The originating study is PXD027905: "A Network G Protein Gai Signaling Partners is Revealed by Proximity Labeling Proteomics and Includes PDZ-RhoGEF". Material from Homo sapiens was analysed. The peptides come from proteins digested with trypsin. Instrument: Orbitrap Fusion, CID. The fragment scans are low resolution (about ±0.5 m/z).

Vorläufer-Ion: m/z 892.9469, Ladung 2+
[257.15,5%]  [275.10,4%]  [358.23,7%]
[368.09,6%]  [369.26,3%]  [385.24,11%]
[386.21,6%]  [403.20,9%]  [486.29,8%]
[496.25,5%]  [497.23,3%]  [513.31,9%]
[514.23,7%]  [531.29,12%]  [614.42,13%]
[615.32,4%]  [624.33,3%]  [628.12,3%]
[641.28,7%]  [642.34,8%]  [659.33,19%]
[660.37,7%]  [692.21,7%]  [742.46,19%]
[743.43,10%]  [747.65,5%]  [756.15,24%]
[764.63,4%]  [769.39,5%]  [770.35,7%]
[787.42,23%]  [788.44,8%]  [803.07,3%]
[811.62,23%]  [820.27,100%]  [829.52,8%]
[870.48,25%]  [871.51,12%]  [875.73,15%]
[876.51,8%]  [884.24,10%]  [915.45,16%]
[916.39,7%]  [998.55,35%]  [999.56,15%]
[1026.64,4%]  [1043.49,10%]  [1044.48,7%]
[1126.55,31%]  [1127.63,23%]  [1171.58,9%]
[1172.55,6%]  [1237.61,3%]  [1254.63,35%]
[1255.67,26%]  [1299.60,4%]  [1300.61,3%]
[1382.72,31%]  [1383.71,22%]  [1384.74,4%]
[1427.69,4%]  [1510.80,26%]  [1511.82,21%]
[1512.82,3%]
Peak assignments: y2 +QQ 275.10 | y3 +Q 403.20 | y4 +Q 531.29 | y5 +Q 659.33 | y6 +Q 787.42 | y7 +Q 915.45 | y8 +Q 1043.49 | y9 +Q 1171.58 | y10 +Q 1299.60 | y11 +Q 1427.69 | b1 +[TMT6plex]-Q 358.23 | b2 +Q 486.29 | b3 +Q 614.42 | b4 +Q 742.46 | b5 +Q 870.48 | b6 +Q 998.55 | b7 +Q 1126.55 | b8 +Q 1254.63 | b9 +Q 1382.72 | b10 +Q 1510.80 | y2-18 257.15 | y3-18 385.24 | y4-18 513.31 | y5-18 641.28 | y5-17 642.34 | y6-18 769.39 | y6-17 770.35 | b8-17 1237.61 | prec-18^2 884.24 | b3 isotope 615.32 | y5 isotope 660.37 | b4 isotope 743.43 | y6 isotope 788.44 | b5 isotope 871.51 | y7 isotope 916.39 | b6 isotope 999.56 | y8 isotope 1044.48 | b7 isotope 1127.63 | y9 isotope 1172.55 | b8 isotope 1255.67 | y10 isotope 1300.61 | b9 isotope 1383.71 | b10 isotope 1511.82
Putative peptide: [TMT6plex]-QQQQQQQQQQQQ
Probability: 99%
Alternative assignments: n/a
Mods: a TMT 6/10/11-plex tag on the N-terminus
Theoretical neutral mass: 1783.8764 Da
Precursor error: +1.6 ppm
Explained intensity: 70%
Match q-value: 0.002
Cleavage: one end was not made by the enzyme